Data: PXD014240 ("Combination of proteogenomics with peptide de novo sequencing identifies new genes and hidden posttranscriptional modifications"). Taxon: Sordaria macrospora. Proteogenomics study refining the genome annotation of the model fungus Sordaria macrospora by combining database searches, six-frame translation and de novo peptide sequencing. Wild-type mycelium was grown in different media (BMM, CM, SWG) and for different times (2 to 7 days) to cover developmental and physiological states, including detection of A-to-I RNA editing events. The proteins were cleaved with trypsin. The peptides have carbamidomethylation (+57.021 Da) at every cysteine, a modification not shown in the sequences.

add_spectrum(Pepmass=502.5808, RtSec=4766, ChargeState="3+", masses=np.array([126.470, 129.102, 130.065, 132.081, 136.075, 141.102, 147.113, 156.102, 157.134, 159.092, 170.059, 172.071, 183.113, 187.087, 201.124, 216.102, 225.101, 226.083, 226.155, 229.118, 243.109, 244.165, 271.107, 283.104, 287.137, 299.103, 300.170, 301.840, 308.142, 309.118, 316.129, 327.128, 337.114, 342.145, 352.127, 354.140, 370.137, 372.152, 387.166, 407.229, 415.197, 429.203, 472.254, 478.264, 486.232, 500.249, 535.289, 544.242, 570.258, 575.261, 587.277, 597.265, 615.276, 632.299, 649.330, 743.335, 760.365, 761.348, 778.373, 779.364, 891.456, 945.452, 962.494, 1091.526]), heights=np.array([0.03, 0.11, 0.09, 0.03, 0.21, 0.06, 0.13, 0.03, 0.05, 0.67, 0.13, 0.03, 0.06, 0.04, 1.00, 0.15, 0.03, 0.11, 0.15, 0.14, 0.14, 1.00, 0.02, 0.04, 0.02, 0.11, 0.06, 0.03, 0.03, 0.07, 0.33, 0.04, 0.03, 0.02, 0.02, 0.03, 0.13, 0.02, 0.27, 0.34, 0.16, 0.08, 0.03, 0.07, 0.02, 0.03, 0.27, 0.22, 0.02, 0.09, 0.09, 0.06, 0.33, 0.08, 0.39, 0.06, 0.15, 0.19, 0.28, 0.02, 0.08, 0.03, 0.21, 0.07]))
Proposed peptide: DLWEAIENGAYPK (99%)
PTMs: none; Calculated monoisotopic mass: 1504.7198 Da; Explained intensity: 80%; Bonds covered: 11 of 12; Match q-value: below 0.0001; From protein: Catalase (SMACR_04557, A0A8S8ZIV8); Organism: Sordaria macrospora
Marked peaks:
- 129.102: y1-H2O
- 136.075: Y immonium
- 147.113: y1
- 159.092: W immonium
- 172.071: internal-NG
- 201.124: a2
- 226.155: y2-H2O
- 229.118: b2
- 243.109: internal-NGA
- 244.165: y2
- 300.170: internal-LW
- 316.129: internal-WE
- 372.152: internal-ENGA
- 387.166: internal-WEA
- 407.229: y3
- 415.197: b3
- 478.264: y4
- 500.249: internal-LWEA
- 535.289: y5
- 544.242: b4
- 597.265: b5-H2O
- 615.276: b5
- 632.299: y6-NH3
- 649.330: y6
- 760.365: y7-H2O
- 761.348: y7-NH3
- 778.373: y7
- 891.456: y8
- 962.494: y9
- 1091.526: y10